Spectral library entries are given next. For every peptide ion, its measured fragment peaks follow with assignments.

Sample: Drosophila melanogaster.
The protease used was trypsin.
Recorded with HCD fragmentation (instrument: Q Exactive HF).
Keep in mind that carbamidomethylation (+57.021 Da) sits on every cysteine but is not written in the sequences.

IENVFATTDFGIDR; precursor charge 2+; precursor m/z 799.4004
110.072; 140
119.571; 36
119.582; 48
120.081; 169 Imm-F
126.168; 44
126.220; 41
126.232; 39
129.102; 46
136.076; 194
141.102; 146
147.113; 43
169.097; 209
169.133; 41
175.118; 310 y1
183.149; 64
185.300; 56
186.124; 254 int NV-CO
214.119; 62 int NV
215.140; 192 a2
241.504; 34
243.134; 457 b2
244.093; 86 int EN
274.249; 61
290.143; 40 y2
294.148; 46
302.760; 48
343.159; 58 int ENV
357.177; 582 b3
358.174; 45
395.831; 32
401.283; 30
415.514; 33
416.869; 40
416.942; 70
428.251; 160 a4
437.133; 35
456.244; 128 b4
460.256; 58 y4
607.321; 403 y5
716.440; 47
722.347; 52 y6
758.332; 76
823.396; 163 y7
905.871; 36
924.450; 429 y8
974.477; 36
995.479; 616 y9
1107.582; 51
1142.552; 999 y10
1198.634; 41
1241.610; 145 y11
1355.648; 54 y12
1356.664; 64
Estimated confidence: very high

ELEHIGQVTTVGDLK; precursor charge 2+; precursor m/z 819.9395
119.747; 45
119.756; 35
126.160; 50
126.221; 58
129.102; 325 y1-H2O
130.087; 216 y1-NH3
136.076; 200
147.112; 298 y1
150.717; 40
169.133; 92
175.119; 240
197.128; 54
201.122; 48 int VT
207.191; 34
215.140; 179 a2
219.158; 793
223.157; 59 int HI-CO
240.097; 39
242.187; 63 y2-H2O
243.135; 43 b2
250.118; 204
251.149; 58 int HI
260.197; 470 y2
263.103; 42
267.110; 125 int EH
273.952; 40
274.221; 47
278.114; 62
302.772; 49
314.171; 42
380.194; 65 int LEH
413.214; 149
425.150; 92
425.210; 42
430.242; 724
432.247; 272 y4
463.231; 68
481.242; 158 a4
486.246; 44
491.224; 432 b4-H2O
509.234; 532 b4
531.316; 148 y5
559.300; 156
581.261; 47
587.219; 168
594.325; 172 a5
595.804; 140 b11-NH3++
604.311; 55 b11++
622.321; 301 b5
627.381; 152
632.367; 61 y6
634.355; 181 y12++
678.363; 46
706.352; 360
722.279; 48
733.265; 47
733.406; 151 y7
750.286; 58
763.360; 50
790.441; 50
802.868; 44
807.400; 133 b7
810.930; 171 prec-H2O++
811.428; 231 prec-NH3++
812.380; 71
822.333; 44
832.303; 42
832.474; 137 y8
890.472; 525
934.404; 75
1008.505; 62
1017.559; 999 y10
1019.549; 128
1043.537; 399
1049.695; 44
1053.532; 447
1072.536; 51
1130.638; 293 y11
1190.595; 172 b11-NH3
1210.529; 54
1267.698; 54 y12
1361.680; 70 b13-H2O
1362.636; 185 b13-NH3
1379.686; 217 b13
Estimated confidence: very high

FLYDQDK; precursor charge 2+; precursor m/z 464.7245
64.668; 15
67.366; 23
67.374; 23
67.434; 17
70.066; 90
70.396; 15
72.081; 72
73.047; 14
74.061; 15
84.045; 35 Imm-Q-NH3
84.081; 91 Imm-K-NH3
86.097; 506 Imm-L/I
96.318; 15
101.071; 29 Imm-Q
110.072; 200
120.081; 999 Imm-F
126.156; 18
126.203; 18
128.240; 15
129.103; 199 y1-H2O
130.086; 53 y1-NH3
136.076; 154 Imm-Y
136.086; 20
136.369; 14
143.118; 26
147.113; 88 y1
149.046; 14
154.243; 20
168.924; 14
175.119; 36
188.614; 19
199.181; 29
218.885; 325
223.155; 57
226.080; 18
233.165; 474 a2
244.094; 27 int DQ
249.160; 34
251.150; 29
261.160; 34 b2
262.139; 98 y2
274.245; 16
279.099; 15 int YD
288.204; 22
289.021; 14
301.422; 14
334.188; 17
335.152; 18
342.223; 23
343.015; 36
343.222; 15
352.198; 72
355.944; 16
359.029; 28
359.116; 27 int DQD
361.026; 205
370.172; 17
372.189; 58 y3-H2O
373.168; 125 y3-NH3
390.199; 82 y3
397.194; 16
412.152; 15
424.318; 27
424.379; 33
431.087; 76
499.056; 16
505.227; 131 y4
514.297; 18
522.185; 24 int YDQD
668.287; 275 y5
677.356; 26
686.411; 27
781.372; 60 y6
Estimated confidence: very high

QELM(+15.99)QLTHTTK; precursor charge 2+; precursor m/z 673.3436
101.071; 144 a1
110.072; 284 Imm-H
119.537; 35
119.550; 37
126.203; 89
129.066; 85
129.102; 256 y1-H2O
130.086; 52 y1-NH3
139.474; 42
147.113; 370 y1
147.848; 46
154.234; 58
156.077; 45
159.092; 192
173.986; 36
175.119; 183
187.108; 69
195.076; 53
197.126; 44
212.104; 73
213.087; 57
215.139; 63 int LT
218.539; 999
218.565; 146
226.155; 53
230.114; 284 a2
230.149; 58 y2-H2O
234.123; 48
239.113; 56 int TH
240.097; 203 b2-H2O
241.083; 56 b2-NH3
241.435; 41
244.165; 495
248.160; 216 y2
251.150; 59
258.109; 221 b2
260.197; 79
261.126; 50 int LM(+15.99)
316.150; 217
340.164; 42 int THT
349.208; 249 y3
354.168; 306 b3-NH3
361.766; 40
367.559; 36
371.193; 57 b3
397.246; 65
430.276; 41
430.351; 64
448.275; 83
454.221; 44
466.701; 60
468.259; 52 y4-H2O
470.730; 54
486.267; 193 y4
501.201; 157 b4-NH3
503.208; 161
503.716; 73
518.231; 40 b4
530.738; 83
545.299; 47
569.298; 56
587.315; 324 y5
611.301; 50
624.326; 61
632.339; 252
632.835; 347
638.455; 38
645.330; 530
655.824; 54
656.343; 77
664.341; 361 prec-H2O++
664.831; 264 prec-NH3++
700.400; 199 y6
773.381; 48
810.452; 71 y7-H2O
811.435; 79 y7-NH3
828.454; 230 y7
882.328; 40
911.489; 163 y8-CH4SO
975.489; 89 y8
1024.581; 225 y9-CH4SO
1060.454; 58
1088.580; 47 y9
Estimated confidence: very high

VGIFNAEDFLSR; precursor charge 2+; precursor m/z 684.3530
102.055; 53 Imm-E
110.072; 119
119.456; 29
120.071; 36
120.081; 914 Imm-F
122.054; 36
126.213; 30
126.232; 36
129.102; 184 a2
136.076; 164
143.118; 196
147.112; 48
155.082; 37
157.097; 58 b2
169.098; 43
169.134; 47
171.147; 39
173.092; 46 int AE-CO
175.119; 212 y1
186.088; 35 int NA
192.101; 35
199.181; 27
200.395; 30
201.088; 30 int AE
201.123; 42 int LS
209.090; 38
217.098; 39
217.134; 40
219.113; 35
219.858; 487
225.160; 122
228.135; 33
232.139; 35
233.165; 126
241.270; 30
242.186; 33 a3
261.157; 40
262.118; 139 int FN
262.151; 167 y2
270.181; 268 b3
274.265; 37
283.143; 41
309.315; 31
318.177; 35
333.153; 42 int FNA
339.207; 42
355.071; 49
359.028; 278
375.236; 61 y3
389.256; 53
401.184; 50
429.089; 159
480.340; 41
486.273; 60
514.269; 156 b5-NH3
522.304; 488 y4
637.331; 406 y5
748.354; 61
766.372; 570 y6
825.401; 37
837.408; 714 y7
860.430; 37
934.431; 173 y8-NH3
951.247; 48
951.456; 999 y8
1081.493; 69 y9-NH3
1098.521; 970 y9
1211.592; 39
1268.633; 152 y11
1269.616; 44
Estimated confidence: very high

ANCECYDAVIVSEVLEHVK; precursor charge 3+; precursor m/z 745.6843
169.060; 98 b2-NH3
173.128; 172
186.087; 123 b2
189.680; 82
201.123; 327
237.137; 106 int HV
273.957; 103
274.383; 125
296.107; 139
302.745; 103
302.778; 172
346.118; 129 b3
383.243; 102 y3
450.116; 101
625.367; 195 y5
658.372; 149
695.341; 108
724.431; 185 y6
757.903; 137
794.407; 131
853.477; 189 y7
882.447; 143
893.485; 125
940.512; 999 y8
984.321; 124 b8
1033.614; 140
1039.585; 950 y9
1067.357; 108
1083.401; 102 b9
1096.560; 114
1152.654; 625 y10
1209.707; 108
1746.367; 118
Estimated confidence: very high